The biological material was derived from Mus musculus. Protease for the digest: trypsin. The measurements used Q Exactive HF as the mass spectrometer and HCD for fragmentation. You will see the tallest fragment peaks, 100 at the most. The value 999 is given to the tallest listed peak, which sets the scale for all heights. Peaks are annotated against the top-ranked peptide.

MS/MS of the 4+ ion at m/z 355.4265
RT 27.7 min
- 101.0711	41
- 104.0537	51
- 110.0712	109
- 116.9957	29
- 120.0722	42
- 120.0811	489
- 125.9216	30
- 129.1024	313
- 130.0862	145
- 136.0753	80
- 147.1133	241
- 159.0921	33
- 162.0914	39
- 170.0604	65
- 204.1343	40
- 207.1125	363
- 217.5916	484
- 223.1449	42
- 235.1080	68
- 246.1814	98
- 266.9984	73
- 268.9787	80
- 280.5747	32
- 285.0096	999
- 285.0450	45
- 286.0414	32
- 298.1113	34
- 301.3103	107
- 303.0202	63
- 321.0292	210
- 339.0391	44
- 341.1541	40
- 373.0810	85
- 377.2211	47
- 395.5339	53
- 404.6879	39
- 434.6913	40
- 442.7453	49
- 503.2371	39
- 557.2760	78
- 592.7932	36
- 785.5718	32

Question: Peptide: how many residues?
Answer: 12 residues in total.

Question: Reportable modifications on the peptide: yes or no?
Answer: None.

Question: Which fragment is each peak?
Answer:
120.0811  immonium F
207.1125  a2
129.1024  y1-H2O
147.1133  y1
130.0862  y1-NH3
110.0712  immonium H
246.1814  y2
557.2760  y9 2+
235.1080  b2
395.5339  y10 3+
104.0537  immonium M
442.7453  y7 2+
377.2211  y3
592.7932  y10 2+

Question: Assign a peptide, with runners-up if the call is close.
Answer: SFANDDRHVMVK - confident

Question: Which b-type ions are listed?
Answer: b2.

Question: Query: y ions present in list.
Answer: y1, y2, y3, y7, y9 and y10.

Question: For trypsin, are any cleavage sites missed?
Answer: 1, located after R7.

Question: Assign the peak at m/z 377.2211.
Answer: Assignment for m/z 377.2211: y3, i.e. the last 3 residues (MVK), charge 1+.